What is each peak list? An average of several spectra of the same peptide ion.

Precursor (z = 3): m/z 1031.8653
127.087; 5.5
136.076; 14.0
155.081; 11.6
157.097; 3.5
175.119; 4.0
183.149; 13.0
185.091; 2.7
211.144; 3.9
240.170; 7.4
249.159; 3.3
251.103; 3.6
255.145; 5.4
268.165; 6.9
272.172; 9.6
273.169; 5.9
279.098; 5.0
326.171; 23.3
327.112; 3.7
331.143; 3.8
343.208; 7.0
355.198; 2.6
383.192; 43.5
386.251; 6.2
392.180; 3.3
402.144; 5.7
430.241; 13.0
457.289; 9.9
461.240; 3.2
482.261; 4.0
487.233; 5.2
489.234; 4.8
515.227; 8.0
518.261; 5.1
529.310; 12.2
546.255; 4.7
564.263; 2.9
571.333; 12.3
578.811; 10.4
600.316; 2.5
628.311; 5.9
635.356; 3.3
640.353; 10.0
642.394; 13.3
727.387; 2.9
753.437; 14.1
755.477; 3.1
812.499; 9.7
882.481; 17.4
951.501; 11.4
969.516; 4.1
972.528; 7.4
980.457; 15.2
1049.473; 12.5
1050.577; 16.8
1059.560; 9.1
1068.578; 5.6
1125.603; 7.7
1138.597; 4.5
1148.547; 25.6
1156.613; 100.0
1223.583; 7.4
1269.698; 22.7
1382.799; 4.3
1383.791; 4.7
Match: (+144.10)-QLANS(+79.97)LESVGPIDYILPSC(+57.02)GIIVSAPR (prob. 0.99)
Elemental formula: C131[13C]3H222N34[15N]O44PS
Calculated mass: 3092.5739 Da
Matched intensity: 87%
Bond coverage: 18 of 26
Order not shown by the fragments: S5-E7, S8-G10, P11-I15
Identified fragments:
internal-GP-CO 127.087
Y immonium 136.076
internal-GP 155.081
internal-VG 157.097
y1 175.119
internal-PI-CO 183.149
internal-PS 185.091
internal-PI 211.144
internal-DY-CO 251.103
y2-NH3 255.145
internal-GPI 268.165
y2 272.172
b1 273.169
internal-DY 279.098
internal-PID 326.171
internal-C(+57.02)GI 331.143
y3 343.208
internal-VSAP 355.198
internal-GPID 383.192
b2 386.251
internal-IDY 392.180
internal-PSC(+57.02)G 402.144
y4 430.241
b3 457.289
internal-PIDY 489.234
internal-PSC(+57.02)GI 515.227
y5 529.310
b4 571.333
y11^2 578.811
internal-PSC(+57.02)GII 628.311
y12^2 635.356
b5-H3PO4 640.353
y6 642.394
b6-H3PO4 753.437
y7 755.477
y8 812.499
b7-H3PO4 882.481
b8-H3PO4 969.516
y9 972.528
b7 980.457
b8-H2O 1049.473
y10 1059.560
b9-H3PO4 1068.578
b10-H3PO4 1125.603
y11-H2O 1138.597
b9-H2O 1148.547
y11 1156.613
b10 1223.583
y12 1269.698

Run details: Species of origin: Mus musculus. Dissociation method: HCD.